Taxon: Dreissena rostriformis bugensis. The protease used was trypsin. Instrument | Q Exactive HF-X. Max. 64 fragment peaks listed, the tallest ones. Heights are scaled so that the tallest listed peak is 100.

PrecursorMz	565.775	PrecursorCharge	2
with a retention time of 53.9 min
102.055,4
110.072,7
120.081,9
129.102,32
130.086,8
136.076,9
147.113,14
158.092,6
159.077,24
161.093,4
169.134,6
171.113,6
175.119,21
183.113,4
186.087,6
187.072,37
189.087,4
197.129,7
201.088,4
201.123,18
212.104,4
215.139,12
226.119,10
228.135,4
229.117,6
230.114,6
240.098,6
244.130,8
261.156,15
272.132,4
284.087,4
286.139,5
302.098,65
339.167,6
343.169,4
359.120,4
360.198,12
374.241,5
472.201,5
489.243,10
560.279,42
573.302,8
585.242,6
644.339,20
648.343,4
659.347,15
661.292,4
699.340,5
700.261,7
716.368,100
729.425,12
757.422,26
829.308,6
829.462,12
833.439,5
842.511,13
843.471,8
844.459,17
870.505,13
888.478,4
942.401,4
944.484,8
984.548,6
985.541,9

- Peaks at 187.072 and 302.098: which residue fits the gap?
  Gap 115.026: aspartate (D), residue mass 115.027.

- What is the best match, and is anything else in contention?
  DADIGVAEANR
Match confidence: 0.99
Also possible: none

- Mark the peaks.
  175.12  y1
360.20  y3
489.24  y4
560.28  y5
659.35  y6
716.37  y7
829.46  y8
944.48  y9
187.07  b2
302.10  b3
472.20  b5
158.09  y1-NH3
343.17  y3-NH3
699.34  y7-NH3
284.09  b3-H2O
159.08  a2
171.11  internal IG
186.09  internal AN
201.09  internal AE
201.12  internal DI-CO
228.14  internal GVA
229.12  internal DI
286.14  internal DIG
102.06  immonium E